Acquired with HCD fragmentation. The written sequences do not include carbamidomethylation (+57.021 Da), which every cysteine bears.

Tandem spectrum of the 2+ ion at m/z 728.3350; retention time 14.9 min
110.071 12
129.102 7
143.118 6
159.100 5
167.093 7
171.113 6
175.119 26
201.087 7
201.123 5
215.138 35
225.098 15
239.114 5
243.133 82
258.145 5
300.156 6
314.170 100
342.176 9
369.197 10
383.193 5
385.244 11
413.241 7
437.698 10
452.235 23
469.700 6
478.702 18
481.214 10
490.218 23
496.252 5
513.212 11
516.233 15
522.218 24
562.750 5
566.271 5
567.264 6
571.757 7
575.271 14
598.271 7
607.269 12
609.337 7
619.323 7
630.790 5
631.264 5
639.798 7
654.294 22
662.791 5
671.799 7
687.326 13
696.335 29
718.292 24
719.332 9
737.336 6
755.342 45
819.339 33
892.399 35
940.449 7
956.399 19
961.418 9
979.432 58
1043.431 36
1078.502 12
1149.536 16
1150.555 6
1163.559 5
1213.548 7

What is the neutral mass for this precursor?
With 1.00728 as the proton mass, (m/z − 1.00728) × 2 = 1454.655 Da.

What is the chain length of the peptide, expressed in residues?
It has 13 residues.

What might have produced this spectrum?
LEAVSHTSDM[+15.9949]HRG
Confidence: 0.99
Other contenders: none in contention

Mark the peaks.
y3 369.20
y4 516.23
y5 631.26
y6 718.29
y7 819.34
y8 956.40
y8 2+ 478.70
y9 1043.43
y9 2+ 522.22
y10 2+ 571.76
y11 1213.55
y11 2+ 607.27
y12 2+ 671.80
b2 243.13
b3 314.17
b4 413.24
y4-CH4SO 452.24
y5-CH4SO 567.26
y6-CH4SO 654.29
y7-CH4SO 755.34
y8-CH4SO 892.40
y8-H2O 2+ 469.70
y9-CH4SO 979.43
y9-CH4SO 2+ 490.22
y9-H2O 2+ 513.21
y10-CH4SO 1078.50
y10-H2O 2+ 562.75
y11-CH4SO 1149.54
y11-CH4SO 2+ 575.27
y11-H2O 2+ 598.27
y12-H2O 2+ 662.79
b6-H2O 619.32
a2 215.14
a4 385.24
prec-CH4SO 2+ 696.34
prec-H2O 2+ 719.33
AV-CO internal 143.12
AV internal 171.11
EA internal 201.09
SH internal 225.10
HT internal 239.11
AVS internal 258.15
EAV internal 300.16
imm. H 110.07